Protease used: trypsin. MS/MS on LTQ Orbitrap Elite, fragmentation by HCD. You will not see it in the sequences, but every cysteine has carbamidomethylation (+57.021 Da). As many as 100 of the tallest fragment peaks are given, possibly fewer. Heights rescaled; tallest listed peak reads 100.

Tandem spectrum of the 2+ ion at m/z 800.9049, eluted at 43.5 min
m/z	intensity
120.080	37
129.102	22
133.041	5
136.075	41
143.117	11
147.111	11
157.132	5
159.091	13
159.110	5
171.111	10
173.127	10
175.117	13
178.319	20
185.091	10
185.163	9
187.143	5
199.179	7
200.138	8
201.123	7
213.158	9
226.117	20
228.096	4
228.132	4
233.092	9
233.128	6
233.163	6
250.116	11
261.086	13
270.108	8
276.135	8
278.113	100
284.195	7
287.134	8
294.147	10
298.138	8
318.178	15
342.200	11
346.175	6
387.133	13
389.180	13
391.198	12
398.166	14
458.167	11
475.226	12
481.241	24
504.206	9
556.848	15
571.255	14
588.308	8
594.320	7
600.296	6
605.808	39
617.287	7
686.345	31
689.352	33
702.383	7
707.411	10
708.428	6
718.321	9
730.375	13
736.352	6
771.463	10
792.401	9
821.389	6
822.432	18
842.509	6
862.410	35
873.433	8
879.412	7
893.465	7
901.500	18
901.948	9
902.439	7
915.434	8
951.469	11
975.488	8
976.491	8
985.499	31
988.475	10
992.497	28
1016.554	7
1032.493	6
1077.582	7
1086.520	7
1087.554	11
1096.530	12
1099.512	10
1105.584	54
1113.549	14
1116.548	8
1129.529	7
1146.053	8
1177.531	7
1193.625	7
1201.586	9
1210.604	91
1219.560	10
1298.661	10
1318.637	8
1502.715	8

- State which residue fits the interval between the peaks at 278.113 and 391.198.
  Here the gap is 113.085, a match for leucine or isoleucine (L/I) with its residue mass of 113.084.

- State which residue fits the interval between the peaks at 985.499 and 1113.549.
  A gap of 128.050 fits glutamine (Q), residue mass 128.059.

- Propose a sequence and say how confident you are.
  YNLPQYDLIYGGGK
Match confidence: 99%

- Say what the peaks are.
  y1 147.111, y4 318.178, y5 481.241, y6 594.320, y7 707.411, y8 822.432, y9 985.499, y10 1113.549, y11 1210.604, y11++ 605.808, b2 278.113, b3 391.198, y1-H2O 129.102, y10-NH3 1096.530, b2-NH3 261.086, a2 250.116, precursor-NH3++ 792.401, int DLI 342.200, int PQY 389.180, int PQYD 504.206, int PQYDL 617.287, int PQYDLI 730.375, Y immonium 136.075